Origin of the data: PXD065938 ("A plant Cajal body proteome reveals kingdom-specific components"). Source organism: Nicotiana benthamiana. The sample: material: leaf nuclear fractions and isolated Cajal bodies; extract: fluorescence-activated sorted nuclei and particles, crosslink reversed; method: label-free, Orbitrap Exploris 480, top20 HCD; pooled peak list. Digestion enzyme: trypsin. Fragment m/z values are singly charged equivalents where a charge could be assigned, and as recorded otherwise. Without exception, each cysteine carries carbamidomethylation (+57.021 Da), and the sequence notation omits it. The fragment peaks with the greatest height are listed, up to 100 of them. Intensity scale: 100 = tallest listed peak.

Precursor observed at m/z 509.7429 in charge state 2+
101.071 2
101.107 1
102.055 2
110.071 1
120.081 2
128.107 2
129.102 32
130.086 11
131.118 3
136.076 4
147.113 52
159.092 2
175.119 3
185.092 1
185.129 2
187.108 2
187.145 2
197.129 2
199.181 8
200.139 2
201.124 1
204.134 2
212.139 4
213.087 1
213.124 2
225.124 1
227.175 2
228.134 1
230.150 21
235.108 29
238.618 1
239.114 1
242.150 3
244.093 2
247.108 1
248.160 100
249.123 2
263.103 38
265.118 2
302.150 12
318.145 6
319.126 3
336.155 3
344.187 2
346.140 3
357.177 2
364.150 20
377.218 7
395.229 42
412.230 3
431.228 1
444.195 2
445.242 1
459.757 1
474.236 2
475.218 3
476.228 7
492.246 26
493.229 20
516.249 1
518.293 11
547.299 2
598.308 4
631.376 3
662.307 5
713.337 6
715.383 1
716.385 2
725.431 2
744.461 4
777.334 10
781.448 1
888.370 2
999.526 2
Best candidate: IQDWPM(ox)GR
Assignment confidence: 90%
Mods: oxidation on M6 | Elemental formula: C44H67N13O13S | Theoretical neutral mass: 1017.4702 Da | Precursor mass error: +1.0 ppm | Explained intensity: 9% | Cleavages seen: 4 of 7 | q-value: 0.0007
Annotated peaks:
  175.119 y1
  476.228 y4
  238.618 y4²⁺
  662.307 y5
  777.334 y6
  242.150 b2
  357.177 b3
  412.230 y4-CH4SO
  598.308 y5-CH4SO
  713.337 y6-CH4SO
  888.370 y7-NH3
  444.195 y7-H2O²⁺
  225.124 b2-NH3
  101.071 imm. Q
  159.092 imm. W